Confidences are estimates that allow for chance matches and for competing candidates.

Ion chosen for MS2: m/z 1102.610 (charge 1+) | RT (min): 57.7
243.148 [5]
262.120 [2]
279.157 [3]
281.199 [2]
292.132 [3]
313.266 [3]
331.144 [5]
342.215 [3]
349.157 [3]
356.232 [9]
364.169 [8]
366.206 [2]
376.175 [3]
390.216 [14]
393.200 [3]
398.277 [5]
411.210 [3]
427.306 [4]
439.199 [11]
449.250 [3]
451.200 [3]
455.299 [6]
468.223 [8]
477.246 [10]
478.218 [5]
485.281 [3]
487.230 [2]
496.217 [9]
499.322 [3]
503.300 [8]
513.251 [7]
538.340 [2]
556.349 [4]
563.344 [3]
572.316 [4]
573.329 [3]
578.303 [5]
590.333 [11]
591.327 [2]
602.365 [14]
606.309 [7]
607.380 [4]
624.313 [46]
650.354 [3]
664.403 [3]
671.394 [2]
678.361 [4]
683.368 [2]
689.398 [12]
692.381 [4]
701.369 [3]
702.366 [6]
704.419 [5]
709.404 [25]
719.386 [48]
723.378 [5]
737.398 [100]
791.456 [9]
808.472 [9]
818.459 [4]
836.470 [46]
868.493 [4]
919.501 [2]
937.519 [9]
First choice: FSFGGKLVTF
Probability: 99%
PTMs: none | Chemical formula: C55H79N11O13 | Calculated mass: 1101.5859 Da | Explained intensity: 66% | Bonds covered: 7 of 9 | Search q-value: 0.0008 | Source protein: Protein transport protein Sec31A (SEC31A, O94979) | Position in protein: 398-407 | Measured neutral mass: 1101.603 Da | Order taken from the database: F1-S2, F3-G4
Peak assignments:
243.148: int. GGK
262.120: int. FGG
292.132: int. SFG
356.232: int. GGKL
366.206: y3
390.216: int. FGGK
398.277: int. GKLV
439.199: b4
468.223: a5
496.217: b5
606.309: b6-H2O
607.380: y5
624.313: b6
664.403: y6
709.404: a7
719.386: b7-H2O
737.398: b7
808.472: a8
818.459: b8-H2O
836.470: b8
868.493: y8
919.501: b9-H2O
937.519: b9

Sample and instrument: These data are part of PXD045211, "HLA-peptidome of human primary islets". organism=Homo sapiens. Recorded for this sample: material: pancreatic islets; clinical group: non-diabetic donor; treatment: none (untreated); extract: HLA class I-bound peptides (W6/32 immunoprecipitation). Proteolytic digestion was not part of the sample preparation. Mass spectrometer used: timsTOF SCP.